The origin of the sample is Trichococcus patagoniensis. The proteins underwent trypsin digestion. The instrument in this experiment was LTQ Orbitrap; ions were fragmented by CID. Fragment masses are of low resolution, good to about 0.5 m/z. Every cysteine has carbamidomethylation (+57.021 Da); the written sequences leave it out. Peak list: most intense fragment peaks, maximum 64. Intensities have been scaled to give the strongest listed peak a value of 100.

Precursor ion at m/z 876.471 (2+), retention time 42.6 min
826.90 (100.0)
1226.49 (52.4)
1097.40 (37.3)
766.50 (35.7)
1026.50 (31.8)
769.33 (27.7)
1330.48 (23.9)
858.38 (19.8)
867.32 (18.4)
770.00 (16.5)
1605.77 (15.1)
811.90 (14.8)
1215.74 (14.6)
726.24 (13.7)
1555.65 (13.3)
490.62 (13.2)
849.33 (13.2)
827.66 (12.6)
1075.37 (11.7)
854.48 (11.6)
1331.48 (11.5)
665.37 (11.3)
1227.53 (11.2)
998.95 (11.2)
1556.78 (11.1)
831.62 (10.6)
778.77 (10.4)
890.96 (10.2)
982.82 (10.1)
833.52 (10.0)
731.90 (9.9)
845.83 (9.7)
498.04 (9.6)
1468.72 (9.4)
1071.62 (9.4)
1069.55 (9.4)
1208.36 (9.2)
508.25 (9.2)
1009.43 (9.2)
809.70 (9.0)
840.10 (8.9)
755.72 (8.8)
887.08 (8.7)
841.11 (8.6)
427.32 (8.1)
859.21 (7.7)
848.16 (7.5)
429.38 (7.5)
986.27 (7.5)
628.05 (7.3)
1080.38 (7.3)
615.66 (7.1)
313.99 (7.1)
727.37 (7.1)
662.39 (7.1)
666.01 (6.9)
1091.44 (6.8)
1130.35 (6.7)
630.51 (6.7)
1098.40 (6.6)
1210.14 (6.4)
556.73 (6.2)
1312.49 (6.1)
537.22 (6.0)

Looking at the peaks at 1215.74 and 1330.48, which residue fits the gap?
Gap of 114.74 observed, consistent with residue mass 115.03 for aspartate (D).

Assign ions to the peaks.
{"537.22": "y4", "665.37": "y5", "766.50": "y6", "1026.50": "y8", "1097.40": "y9", "1226.49": "y10", "1468.72": "y12", "1555.65": "y13", "826.90": "y14++", "726.24": "b7", "986.27": "b9", "1215.74": "b11", "1330.48": "b12", "666.01": "b12++", "1605.77": "b14", "1009.43": "y8-NH3", "1080.38": "y9-NH3", "508.25": "b5-H2O", "1069.55": "b10-H2O", "1312.49": "b12-H2O", "867.32": "precursor-H2O++", "727.37": "b7 iso1", "1098.40": "y9 iso1", "1227.53": "y10 iso1", "1331.48": "b12 iso1", "1556.78": "y13 iso1"}

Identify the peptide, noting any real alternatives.
* VPSEIEAFLTKDQFK (almost certain)

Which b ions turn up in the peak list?
b7, b9, b11, b12 and b14.

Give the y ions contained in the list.
y4, y5, y6, y8, y9, y10, y12, y13 and y14.

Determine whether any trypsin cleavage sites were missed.
Yes, 1; the enzyme did not cut after K11.

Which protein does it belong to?
DNA topoisomerase 1 (topA, A0A2T5IKX9), residues 356 to 370.